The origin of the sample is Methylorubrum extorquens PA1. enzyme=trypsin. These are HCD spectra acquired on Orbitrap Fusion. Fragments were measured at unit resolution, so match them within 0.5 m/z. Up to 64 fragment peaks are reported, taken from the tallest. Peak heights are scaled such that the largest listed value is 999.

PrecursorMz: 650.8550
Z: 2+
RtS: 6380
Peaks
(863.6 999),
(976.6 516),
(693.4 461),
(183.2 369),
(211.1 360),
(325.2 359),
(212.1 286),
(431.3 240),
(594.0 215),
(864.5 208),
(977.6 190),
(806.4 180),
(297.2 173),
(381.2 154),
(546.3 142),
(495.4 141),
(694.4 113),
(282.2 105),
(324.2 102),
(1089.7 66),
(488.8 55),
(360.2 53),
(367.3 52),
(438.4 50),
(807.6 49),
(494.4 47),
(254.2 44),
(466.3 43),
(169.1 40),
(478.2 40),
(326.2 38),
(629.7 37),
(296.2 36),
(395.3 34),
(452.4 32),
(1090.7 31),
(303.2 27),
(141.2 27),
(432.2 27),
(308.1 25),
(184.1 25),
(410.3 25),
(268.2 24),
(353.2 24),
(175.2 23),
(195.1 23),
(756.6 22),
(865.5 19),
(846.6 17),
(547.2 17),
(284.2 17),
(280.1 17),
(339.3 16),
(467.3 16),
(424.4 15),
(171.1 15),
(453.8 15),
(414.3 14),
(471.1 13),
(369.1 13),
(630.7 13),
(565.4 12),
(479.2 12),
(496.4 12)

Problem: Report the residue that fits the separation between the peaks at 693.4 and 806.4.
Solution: The gap comes to 113.0. The residue that fits is leucine or isoleucine (L/I), residue mass 113.1.

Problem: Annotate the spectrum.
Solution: 175.2: y1, 195.1: b2-NH3, 297.2: a3, 303.2: y3, 325.2: b3, 360.2: y4, 410.3: a4, 431.3: y5, 438.4: b4, 488.8: y10++, 495.4: b5, 496.4: b5 isotope, 546.3: y6, 547.2: y6 isotope, 594.0: y12++, 693.4: y7, 694.4: y7 isotope, 806.4: y8, 807.6: y8 isotope, 863.6: y9, 864.5: y9 isotope, 976.6: y10, 977.6: y10 isotope, 1089.7: y11, 1090.7: y11 isotope

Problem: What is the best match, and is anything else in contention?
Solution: [Carbamyl]-APIIGIFDAGGAR
ID confidence: 0.85